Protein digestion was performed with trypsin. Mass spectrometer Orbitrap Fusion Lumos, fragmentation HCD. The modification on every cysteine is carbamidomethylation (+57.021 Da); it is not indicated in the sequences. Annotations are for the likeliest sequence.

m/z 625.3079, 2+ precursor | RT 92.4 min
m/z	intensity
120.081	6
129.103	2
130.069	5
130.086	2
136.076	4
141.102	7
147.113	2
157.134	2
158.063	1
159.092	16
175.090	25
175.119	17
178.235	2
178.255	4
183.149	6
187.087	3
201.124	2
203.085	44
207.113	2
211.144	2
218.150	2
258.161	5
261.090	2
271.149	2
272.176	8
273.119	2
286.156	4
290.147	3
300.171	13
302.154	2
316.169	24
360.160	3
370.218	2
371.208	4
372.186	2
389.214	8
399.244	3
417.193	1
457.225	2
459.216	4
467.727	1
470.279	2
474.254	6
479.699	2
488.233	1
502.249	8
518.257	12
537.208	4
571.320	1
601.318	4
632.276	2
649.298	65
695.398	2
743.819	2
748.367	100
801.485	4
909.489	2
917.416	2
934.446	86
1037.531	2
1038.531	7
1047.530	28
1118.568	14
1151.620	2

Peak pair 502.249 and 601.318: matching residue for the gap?
Difference 99.069, in line with valine (V) (residue mass 99.068).

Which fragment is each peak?
y1 +R (175.12), y2 +D (290.15), y3 +V (389.21), y4 +E (518.26), y5 +M (649.30), y6 +V (748.37), y7 +W (934.45), y7^2 (467.73), y8 +L (1047.53), y9 +A (1118.57), b2 +MA (203.09), b3 +L (316.17), b4 +W (502.25), b5 +V (601.32), y2-NH3 (273.12), y3-H2O (371.21), y3-NH3 (372.19), y5-NH3 (632.28), y7-NH3 (917.42), y7-NH3^2 (459.22), a2 (175.09), a4 (474.25), int. WV-CO (258.16), int. ME (261.09), int. LW-CO (272.18), int. WV (286.16), int. LW (300.17), int. VME (360.16), int. WVM (417.19), int. ALWV (470.28), W immonium (159.09)

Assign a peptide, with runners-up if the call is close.
MALWVMEVDR
Confidence: 99%

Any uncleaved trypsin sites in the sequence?
Count: 0.

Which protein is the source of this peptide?
Adenylosuccinate lyase (Moth_2052, Q2RGU1), residues 154 to 163 (not unique: other genes encoding it, 1).